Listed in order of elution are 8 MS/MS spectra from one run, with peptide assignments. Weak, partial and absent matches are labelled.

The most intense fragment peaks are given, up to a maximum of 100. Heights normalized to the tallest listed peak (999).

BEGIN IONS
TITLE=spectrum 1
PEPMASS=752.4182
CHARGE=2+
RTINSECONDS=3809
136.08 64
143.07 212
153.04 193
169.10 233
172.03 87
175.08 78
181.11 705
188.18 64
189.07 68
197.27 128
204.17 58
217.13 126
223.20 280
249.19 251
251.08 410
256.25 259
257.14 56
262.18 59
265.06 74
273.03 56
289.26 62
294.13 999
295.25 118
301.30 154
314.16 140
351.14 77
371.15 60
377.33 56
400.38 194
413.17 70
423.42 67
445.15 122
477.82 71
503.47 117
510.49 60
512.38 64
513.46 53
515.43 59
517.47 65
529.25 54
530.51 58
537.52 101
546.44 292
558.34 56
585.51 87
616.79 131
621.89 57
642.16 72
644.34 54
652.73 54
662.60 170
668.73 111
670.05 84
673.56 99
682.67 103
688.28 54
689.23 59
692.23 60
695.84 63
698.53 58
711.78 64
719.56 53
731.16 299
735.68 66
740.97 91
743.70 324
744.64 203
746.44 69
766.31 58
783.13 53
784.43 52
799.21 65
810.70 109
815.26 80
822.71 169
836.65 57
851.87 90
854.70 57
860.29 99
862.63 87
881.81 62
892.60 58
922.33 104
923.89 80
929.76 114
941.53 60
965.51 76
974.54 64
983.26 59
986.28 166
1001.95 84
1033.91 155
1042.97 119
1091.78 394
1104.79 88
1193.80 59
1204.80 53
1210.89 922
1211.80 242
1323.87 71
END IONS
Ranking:
  (carb)-HLPAINAAGIQEVK (confidence 0.85)
  anything else (confidence 0.15)
PTMs: carbamylation on the N-terminus
Error: +0.9 ppm
Order not shown by the fragments: P3-A4, N6-A8, Q11-K14
Fragment ions:
- 503.47: y(4)
- 616.79: y(5)
- 673.56: y(6)
- 929.76: y(9)
- 1042.97: y(10)
- 1210.89: y(12)
- 1323.87: y(13)
- 662.60: y(13)(2+)
- 181.11: b(1)
- 294.13: b(2)
- 445.15: b(9)(2+)
- 1001.95: b(10)
- 1193.80: y(12)-17
- 743.70: precursor-18(2+)
- 1211.80: y(12) M+1

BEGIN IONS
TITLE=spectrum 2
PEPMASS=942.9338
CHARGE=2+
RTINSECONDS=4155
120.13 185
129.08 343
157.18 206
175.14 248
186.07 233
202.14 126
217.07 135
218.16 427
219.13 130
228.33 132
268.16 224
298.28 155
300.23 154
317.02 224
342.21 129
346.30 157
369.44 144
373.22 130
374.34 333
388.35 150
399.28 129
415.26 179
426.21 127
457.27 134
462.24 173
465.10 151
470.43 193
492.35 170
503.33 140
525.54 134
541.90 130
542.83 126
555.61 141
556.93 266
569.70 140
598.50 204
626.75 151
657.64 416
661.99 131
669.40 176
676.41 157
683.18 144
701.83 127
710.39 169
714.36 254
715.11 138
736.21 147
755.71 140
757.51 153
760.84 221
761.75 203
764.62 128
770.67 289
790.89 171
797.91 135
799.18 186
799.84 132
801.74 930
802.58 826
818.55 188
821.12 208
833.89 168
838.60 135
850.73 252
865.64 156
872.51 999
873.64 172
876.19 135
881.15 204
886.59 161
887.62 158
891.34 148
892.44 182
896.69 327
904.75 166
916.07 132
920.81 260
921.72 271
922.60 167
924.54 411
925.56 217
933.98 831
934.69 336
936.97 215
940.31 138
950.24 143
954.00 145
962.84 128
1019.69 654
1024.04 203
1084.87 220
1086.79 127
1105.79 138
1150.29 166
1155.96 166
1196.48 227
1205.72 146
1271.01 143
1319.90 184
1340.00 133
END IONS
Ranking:
  ESFNSGGWFGTGPGEGVAK selected as M+1 (confidence 0.99)
PTMs: none
Order not shown by the fragments: E1-S2, F3-G7, G10-T11, P13-G14, G16-V17, A18-K19
Fragment ions:
- 218.16: y(2)
- 374.34: y(4)
- 503.33: y(5)
- 657.64: y(7)
- 714.36: y(8)
- 872.51: y(10)
- 1019.69: y(11)
- 1205.72: y(12)
- 217.07: b(2)
- 129.08: y(1)-18
- 300.23: y(3)-17
- 346.30: b(3)-18
- 120.13: F immonium
- 873.64: y(10) M+1

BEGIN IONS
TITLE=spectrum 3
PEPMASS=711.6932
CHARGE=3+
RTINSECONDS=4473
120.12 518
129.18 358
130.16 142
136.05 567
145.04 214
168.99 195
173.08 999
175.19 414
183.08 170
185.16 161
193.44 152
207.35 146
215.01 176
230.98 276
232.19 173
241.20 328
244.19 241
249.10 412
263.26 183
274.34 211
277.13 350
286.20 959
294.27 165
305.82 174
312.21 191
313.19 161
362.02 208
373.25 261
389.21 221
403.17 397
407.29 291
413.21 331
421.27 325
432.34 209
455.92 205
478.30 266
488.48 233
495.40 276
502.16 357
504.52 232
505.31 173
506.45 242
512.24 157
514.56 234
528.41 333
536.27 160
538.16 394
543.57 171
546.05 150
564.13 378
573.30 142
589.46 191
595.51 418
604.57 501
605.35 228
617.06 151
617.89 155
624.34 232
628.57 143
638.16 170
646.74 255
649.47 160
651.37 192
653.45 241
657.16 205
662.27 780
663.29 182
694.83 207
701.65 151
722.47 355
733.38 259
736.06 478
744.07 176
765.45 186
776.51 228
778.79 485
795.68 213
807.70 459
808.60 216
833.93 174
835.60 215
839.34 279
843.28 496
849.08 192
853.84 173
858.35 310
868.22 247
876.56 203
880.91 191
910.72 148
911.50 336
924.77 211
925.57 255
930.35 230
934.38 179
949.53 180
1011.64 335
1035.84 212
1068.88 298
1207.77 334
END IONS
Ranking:
  TALYAGSFDPVTN(deam)GHLDVVR (confidence 0.95)
PTMs: deamidation on N13
Error: +1.8 ppm
Order not shown by the fragments: T1-A2, S7-F8, G14-L16
Fragment ions:
- 175.19: y(1)
- 274.34: y(2)
- 373.25: y(3)
- 488.48: y(4)
- 795.68: y(7)
- 910.72: y(8)
- 455.92: y(8)(2+)
- 1011.64: y(9)
- 506.45: y(9)(2+)
- 1207.77: y(11)
- 604.57: y(11)(2+)
- 662.27: y(12)(2+)
- 778.79: y(14)(2+)
- 807.70: y(15)(2+)
- 843.28: y(16)(2+)
- 924.77: y(17)(2+)
- 173.08: b(2)
- 286.20: b(3)
- 512.24: b(10)(2+)
- 880.91: b(17)(2+)
- 120.12: F immonium
- 136.05: Y immonium

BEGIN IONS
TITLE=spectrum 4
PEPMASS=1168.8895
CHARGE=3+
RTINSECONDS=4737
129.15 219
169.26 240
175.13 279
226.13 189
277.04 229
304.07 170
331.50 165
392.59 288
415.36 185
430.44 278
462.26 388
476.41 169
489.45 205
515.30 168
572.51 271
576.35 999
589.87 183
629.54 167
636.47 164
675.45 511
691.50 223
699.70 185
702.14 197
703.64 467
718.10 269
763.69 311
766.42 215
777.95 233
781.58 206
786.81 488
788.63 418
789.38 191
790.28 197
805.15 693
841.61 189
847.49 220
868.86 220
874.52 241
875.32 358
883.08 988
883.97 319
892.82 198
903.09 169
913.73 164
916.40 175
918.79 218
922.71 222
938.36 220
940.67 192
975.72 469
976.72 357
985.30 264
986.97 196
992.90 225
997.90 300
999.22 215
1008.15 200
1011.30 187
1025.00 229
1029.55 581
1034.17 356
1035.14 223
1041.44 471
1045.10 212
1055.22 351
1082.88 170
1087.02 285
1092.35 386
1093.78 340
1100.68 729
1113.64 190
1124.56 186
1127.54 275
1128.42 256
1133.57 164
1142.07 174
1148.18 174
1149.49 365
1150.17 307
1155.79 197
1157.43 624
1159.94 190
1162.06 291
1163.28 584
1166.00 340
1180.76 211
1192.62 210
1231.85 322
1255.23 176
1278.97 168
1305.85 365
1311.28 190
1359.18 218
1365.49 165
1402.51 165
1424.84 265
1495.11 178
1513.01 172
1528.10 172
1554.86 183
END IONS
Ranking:
  SVKDIKEQDVYMGDMPLMTDNGTFIVNGTER selected as M+1 (confidence 0.80)
  SVKDIKEQDVYMGDMPLMTDN(deam)GTFIVNGTER (confidence 0.10)
Fragment ions (best match):
- 175.13: y(1)
- 462.26: y(4)
- 576.35: y(5)
- 675.45: y(6)
- 788.63: y(7)
- 1093.78: y(10)
- 1554.86: y(14)
- 777.95: y(14)(2+)
- 883.08: y(16)(2+)
- 430.44: b(4)
- 1305.85: b(11)
- 805.15: b(14)(2+)
- 975.72: b(17)(2+)
- 1041.44: b(18)(2+)
- 1149.49: b(20)(2+)
- 1034.17: b(28)(3+)
- 169.26: b(2)-18
- 1082.88: b(19)-18(2+)
- 1513.01: b(27)-18(2+)

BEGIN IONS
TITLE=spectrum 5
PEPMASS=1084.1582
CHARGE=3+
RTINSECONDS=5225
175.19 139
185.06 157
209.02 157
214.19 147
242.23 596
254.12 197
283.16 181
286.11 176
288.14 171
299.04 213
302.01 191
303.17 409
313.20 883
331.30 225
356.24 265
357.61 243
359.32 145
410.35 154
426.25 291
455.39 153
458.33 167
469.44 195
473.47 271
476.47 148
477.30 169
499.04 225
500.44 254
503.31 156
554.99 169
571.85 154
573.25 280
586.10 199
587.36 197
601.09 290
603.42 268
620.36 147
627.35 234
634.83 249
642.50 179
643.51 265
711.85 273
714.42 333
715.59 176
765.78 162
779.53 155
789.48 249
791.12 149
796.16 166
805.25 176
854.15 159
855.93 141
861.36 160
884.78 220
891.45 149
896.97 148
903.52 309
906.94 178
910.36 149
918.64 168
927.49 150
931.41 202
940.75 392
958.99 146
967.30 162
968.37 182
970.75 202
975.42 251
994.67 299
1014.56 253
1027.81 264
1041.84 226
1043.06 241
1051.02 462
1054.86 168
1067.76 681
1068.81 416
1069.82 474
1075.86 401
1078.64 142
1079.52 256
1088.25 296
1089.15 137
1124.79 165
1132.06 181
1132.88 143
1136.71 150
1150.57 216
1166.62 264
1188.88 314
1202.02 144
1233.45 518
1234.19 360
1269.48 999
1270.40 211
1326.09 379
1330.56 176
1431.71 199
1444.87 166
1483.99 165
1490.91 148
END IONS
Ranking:
  LQAAC(cam)GIAPADVM(ox)VSTVENTDEDWSFGHGR selected as M+1 (confidence 0.30)
  anything else (confidence 0.70)
Fragment ions:
- 175.19: y(1)
- 426.25: y(4)
- 573.25: y(5)
- 603.42: y(10)(2+)
- 968.37: y(17)(2+)
- 1233.45: y(22)(2+)
- 242.23: b(2)
- 313.20: b(3)
- 714.42: b(7)
- 1150.57: b(12)-17
- 356.24: a(4)
- 214.19: a(2) or y(2)-18
- 715.59: b(7) M+1

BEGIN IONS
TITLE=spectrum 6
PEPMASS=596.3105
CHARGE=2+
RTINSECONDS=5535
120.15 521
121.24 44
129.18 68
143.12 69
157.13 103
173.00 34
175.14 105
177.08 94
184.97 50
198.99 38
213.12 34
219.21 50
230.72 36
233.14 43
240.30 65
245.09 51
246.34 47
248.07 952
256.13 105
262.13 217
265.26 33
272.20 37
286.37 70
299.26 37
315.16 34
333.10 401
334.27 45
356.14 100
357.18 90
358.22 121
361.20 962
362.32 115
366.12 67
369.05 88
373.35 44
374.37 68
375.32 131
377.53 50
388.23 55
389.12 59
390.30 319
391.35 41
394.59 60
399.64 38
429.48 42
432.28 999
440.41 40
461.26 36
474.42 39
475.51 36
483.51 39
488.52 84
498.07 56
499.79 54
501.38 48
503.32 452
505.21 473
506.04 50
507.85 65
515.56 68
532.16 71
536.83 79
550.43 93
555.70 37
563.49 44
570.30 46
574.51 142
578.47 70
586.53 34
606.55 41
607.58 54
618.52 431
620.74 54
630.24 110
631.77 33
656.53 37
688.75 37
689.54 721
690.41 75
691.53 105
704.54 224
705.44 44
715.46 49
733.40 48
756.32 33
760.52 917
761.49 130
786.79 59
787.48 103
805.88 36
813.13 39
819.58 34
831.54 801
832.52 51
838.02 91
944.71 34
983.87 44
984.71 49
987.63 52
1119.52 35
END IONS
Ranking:
  (carb)-GFIAAAIDQSR (confidence 0.90)
PTMs: carbamylation on the N-terminus
Error: +1.7 ppm
Order not shown by the fragments: G1-F2
Fragment ions:
- 175.14: y(1)
- 262.13: y(2)
- 390.30: y(3)
- 505.21: y(4)
- 618.52: y(5)
- 689.54: y(6)
- 760.52: y(7)
- 831.54: y(8)
- 944.71: y(9)
- 248.07: b(2)
- 361.20: b(3)
- 432.28: b(4)
- 503.32: b(5)
- 574.51: b(6)
- 157.13: y(1)-18
- 333.10: a(3)
- 120.15: F immonium
- 362.32: b(3) M+1
- 391.35: y(3) M+1
- 506.04: y(4) M+1
- 690.41: y(6) M+1
- 761.49: y(7) M+1
- 832.52: y(8) M+1

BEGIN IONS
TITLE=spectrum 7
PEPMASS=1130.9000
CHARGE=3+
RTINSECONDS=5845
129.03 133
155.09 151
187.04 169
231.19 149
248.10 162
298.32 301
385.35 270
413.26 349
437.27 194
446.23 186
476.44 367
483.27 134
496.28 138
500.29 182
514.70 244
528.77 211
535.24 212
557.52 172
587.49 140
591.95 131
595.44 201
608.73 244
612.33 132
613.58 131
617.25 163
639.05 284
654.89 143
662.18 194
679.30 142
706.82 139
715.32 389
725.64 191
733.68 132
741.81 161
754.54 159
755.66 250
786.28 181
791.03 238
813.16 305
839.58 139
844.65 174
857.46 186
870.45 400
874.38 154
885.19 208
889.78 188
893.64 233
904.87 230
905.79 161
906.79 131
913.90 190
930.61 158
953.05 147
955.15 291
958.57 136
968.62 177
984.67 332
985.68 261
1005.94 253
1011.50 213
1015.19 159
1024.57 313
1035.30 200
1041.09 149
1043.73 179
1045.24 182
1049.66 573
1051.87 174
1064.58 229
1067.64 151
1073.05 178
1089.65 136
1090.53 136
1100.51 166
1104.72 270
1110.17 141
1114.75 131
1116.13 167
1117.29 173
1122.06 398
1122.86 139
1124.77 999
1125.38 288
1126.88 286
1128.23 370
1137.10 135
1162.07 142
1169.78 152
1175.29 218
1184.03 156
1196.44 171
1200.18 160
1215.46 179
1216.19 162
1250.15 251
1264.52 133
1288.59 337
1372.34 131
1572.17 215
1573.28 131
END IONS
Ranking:
  EDDRQAVIAALNEGVIDVIVSDHNPQDVETK selected as M+1 (confidence 0.95)
PTMs: none
Order not shown by the fragments: E1-A6, I8-A10, L11-V15, I16-V18, V20-D22, N24-D27, V28-E29, T30-K31
Fragment ions:
- 248.10: y(2)
- 476.44: y(4)
- 930.61: y(8)
- 1067.64: y(9)
- 904.87: y(16)(2+)
- 1288.59: y(24)(2+)
- 715.32: b(6)
- 535.24: b(10)(2+)
- 955.15: b(18)(2+)
- 1011.50: b(19)(2+)
- 1162.07: b(22)(2+)
- 1572.17: b(29)(2+)
- 129.03: y(1)-18
- 591.95: b(11)(2+) or y(10)(2+)
- 741.81: b(14)(2+) or y(13)(2+)
- 1104.72: y(20)(2+) or b(21)(2+)
- 1124.77: precursor-18(3+)

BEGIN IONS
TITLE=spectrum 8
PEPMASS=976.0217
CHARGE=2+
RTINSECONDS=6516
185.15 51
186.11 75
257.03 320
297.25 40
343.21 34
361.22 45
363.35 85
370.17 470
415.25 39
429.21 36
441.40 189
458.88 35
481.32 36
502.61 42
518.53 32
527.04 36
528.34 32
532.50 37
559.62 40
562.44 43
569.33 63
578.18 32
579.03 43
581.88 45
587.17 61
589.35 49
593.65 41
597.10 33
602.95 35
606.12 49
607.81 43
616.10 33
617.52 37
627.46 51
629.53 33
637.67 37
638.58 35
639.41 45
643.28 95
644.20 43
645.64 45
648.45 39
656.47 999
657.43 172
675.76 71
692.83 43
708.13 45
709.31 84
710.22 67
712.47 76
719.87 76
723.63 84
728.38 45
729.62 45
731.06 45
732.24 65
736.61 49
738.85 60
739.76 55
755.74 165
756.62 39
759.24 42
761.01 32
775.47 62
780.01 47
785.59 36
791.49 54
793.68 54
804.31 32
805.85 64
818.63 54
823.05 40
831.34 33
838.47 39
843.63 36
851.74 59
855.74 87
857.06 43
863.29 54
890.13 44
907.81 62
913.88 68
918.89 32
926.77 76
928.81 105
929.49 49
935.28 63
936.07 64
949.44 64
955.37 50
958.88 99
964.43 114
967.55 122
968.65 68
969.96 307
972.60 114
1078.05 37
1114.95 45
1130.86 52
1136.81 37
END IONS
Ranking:
  (carb)-AAALAPMEGLDLVPPVTSR (confidence 0.90)
PTMs: carbamylation on the N-terminus
Error: +2.3 ppm
Order not shown by the fragments: A1-A2, P6-G9, L10-L12, P14-V16, T17-R19
Fragment ions:
- 363.35: y(3)
- 656.47: y(6)
- 755.74: y(7)
- 186.11: b(2)
- 257.03: b(3)
- 370.17: b(4)
- 441.40: b(5)
- 855.74: b(9)
- 1136.81: y(11)-17
- 657.43: y(6) M+1
- 756.62: y(7) M+1

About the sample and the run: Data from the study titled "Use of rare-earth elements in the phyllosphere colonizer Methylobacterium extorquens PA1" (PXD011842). Material from Methylorubrum extorquens PA1 was analysed. The sample: strain: PA1; material: bacterial cells. Cleaved with trypsin. Peptides were fragmented with HCD and the spectra were recorded on Orbitrap Fusion. Low-resolution MS/MS; allow 0.5 m/z on fragment masses.